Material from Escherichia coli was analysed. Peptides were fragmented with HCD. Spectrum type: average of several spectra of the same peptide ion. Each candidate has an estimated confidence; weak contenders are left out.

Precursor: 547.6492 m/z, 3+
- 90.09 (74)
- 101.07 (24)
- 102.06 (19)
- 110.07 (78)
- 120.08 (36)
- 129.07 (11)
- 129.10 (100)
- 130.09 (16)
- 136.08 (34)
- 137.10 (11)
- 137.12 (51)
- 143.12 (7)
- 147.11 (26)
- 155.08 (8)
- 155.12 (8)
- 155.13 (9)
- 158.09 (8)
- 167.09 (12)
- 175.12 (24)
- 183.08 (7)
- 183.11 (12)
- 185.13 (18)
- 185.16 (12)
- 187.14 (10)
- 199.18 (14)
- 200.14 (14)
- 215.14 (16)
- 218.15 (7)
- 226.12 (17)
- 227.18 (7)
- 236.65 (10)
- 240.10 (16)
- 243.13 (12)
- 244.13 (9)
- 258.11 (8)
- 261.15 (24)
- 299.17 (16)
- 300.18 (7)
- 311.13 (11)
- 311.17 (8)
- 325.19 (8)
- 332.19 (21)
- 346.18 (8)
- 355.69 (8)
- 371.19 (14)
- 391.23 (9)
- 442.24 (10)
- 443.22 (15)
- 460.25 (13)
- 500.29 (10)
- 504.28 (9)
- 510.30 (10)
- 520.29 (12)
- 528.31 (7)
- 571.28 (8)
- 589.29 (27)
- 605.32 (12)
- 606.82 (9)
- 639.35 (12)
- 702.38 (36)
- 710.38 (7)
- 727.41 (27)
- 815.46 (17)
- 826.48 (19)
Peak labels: 101.07 immonium Q, 102.06 immonium E, 129.10 y1-H2O, 130.09 y1-NH3, 147.11 y1, 183.11 b2-NH3, 200.14 b2, 244.13 y2-NH3, 261.15 y2, 299.17 internal AQV, 300.18 b6²⁺, 332.19 y3, 355.69 b7-NH3²⁺, 371.19 internal IEQ, 442.24 y4-H2O, 443.22 y4-NH3, 460.25 y4, 510.30 b5-H2O, 528.31 b5, 571.28 y5-H2O, 589.29 y5, 702.38 y6, 710.38 b7-NH3, 727.41 b7, 815.46 y7, 826.48 b8
Top hit: KAKAEAQVIIEQANK, probability 99%
Elemental formula: C71H125N21O23
Share of listed intensity explained: 44%
Bond coverage: 11 of 14
From protein: ATP synthase subunit b (atpF, P0ABA0)
Position in protein: 67-81
Organism: Escherichia coli